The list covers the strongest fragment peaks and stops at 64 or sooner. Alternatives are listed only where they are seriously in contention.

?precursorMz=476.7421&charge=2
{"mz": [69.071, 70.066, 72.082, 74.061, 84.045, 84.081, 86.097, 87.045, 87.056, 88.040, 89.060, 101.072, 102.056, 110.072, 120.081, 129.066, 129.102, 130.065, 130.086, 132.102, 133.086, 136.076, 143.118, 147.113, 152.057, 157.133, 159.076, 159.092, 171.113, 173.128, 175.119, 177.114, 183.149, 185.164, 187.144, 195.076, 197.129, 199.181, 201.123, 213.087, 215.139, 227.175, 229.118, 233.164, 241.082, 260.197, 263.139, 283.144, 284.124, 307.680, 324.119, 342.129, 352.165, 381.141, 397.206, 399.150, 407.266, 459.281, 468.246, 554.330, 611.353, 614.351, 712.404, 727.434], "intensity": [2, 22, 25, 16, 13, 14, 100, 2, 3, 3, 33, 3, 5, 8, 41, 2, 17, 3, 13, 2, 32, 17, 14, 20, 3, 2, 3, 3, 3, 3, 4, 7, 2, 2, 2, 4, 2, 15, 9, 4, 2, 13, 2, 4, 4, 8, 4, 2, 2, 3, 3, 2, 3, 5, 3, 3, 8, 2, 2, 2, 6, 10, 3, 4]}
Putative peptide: (-17.03)-QETGFFLK
Chance of being right: 99%
Modifications: cyclisation to pyroglutamate on the N-terminus
Formula: C46H65N9O13
Monoisotopic mass: 951.4702 Da
Error: -0.6 ppm
Cleavages seen: 6 of 7
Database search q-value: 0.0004
Observed mass: 951.470 Da
Stretches of unproven order: Q1-E2
Peak assignments:
L/I immonium	86.097
F immonium	120.081
y1	147.113
y1-18	129.102
T immonium	74.061
K-17 immonium	84.081
a1	84.045
y1-17	130.086
y2	260.197
y3	407.266
y5	611.353
E immonium	102.056
b4-18	381.141
b2	241.082
a2	213.087
Q immonium	101.072
b3-18	324.119
y6	712.404
b4	399.150
internal-GFF	352.165
internal-TG	159.076
b3	342.129
y4	554.330

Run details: The sample is from Mus musculus. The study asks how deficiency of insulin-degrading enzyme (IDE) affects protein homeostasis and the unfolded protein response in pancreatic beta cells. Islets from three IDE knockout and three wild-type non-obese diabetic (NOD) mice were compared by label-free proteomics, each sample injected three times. Sample conditions: strain: NOD; material: pancreatic islets. enzyme=trypsin. Instrument: timsTOF. Charge deconvolution was applied to those fragments whose charge was readable.